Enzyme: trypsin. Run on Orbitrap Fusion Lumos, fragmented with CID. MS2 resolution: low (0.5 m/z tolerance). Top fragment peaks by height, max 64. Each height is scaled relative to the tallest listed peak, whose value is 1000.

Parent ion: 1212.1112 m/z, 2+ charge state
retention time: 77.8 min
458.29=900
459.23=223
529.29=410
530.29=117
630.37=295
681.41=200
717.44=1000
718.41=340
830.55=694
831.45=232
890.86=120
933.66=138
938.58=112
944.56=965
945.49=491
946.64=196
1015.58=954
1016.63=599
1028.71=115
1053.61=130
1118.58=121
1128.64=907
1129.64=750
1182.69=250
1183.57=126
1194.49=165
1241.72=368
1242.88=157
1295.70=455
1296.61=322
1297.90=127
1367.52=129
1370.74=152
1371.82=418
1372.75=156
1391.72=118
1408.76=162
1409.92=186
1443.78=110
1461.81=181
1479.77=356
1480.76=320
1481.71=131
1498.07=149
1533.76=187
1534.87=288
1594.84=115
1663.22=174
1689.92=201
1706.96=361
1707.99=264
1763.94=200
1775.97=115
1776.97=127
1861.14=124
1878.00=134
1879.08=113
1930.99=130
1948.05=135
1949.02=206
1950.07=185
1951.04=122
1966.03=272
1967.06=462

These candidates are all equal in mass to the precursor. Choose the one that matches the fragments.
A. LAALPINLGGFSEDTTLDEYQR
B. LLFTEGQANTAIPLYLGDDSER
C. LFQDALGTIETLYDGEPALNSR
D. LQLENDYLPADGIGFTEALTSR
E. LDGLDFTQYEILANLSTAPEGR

Answer: E (LDGLDFTQYEILANLSTAPEGR). b and y ions matched: 0 for A, 1 for B, 0 for C, 2 for D and 19 for E.

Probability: 99%
Matched peaks: [(458.29, "y4+"), (459.23, "y4+ M+1"), (529.29, "y5+"), (530.29, "y5+ M+1"), (630.37, "y6+"), (717.44, "y7+"), (718.41, "y7+ M+1"), (830.55, "y8+"), (831.45, "y8+ M+1"), (944.56, "y9+"), (945.49, "y9+ M+1"), (1015.58, "y10+"), (1016.63, "y10+ M+1"), (1053.61, "b9+"), (1128.64, "y11+"), (1129.64, "y11+ M+1"), (1182.69, "b10+"), (1183.57, "b10+ M+1"), (1241.72, "y12+"), (1242.88, "y12+ M+1"), (1295.70, "b11+"), (1296.61, "b11+ M+1"), (1370.74, "y13+"), (1391.72, "b12-NH3+"), (1408.76, "b12+"), (1461.81, "b13-H2O+"), (1479.77, "b13+"), (1480.76, "b13+ M+1"), (1533.76, "y14+"), (1689.92, "b15-NH3+"), (1706.96, "b15+"), (1707.99, "b15+ M+1"), (1775.97, "b16-H2O+"), (1878.00, "b17-NH3+"), (1879.08, "b17-NH3+ M+1"), (1948.05, "b18-H2O+"), (1949.02, "b18-NH3+"), (1950.07, "b18-NH3+ M+1"), (1966.03, "b18+")]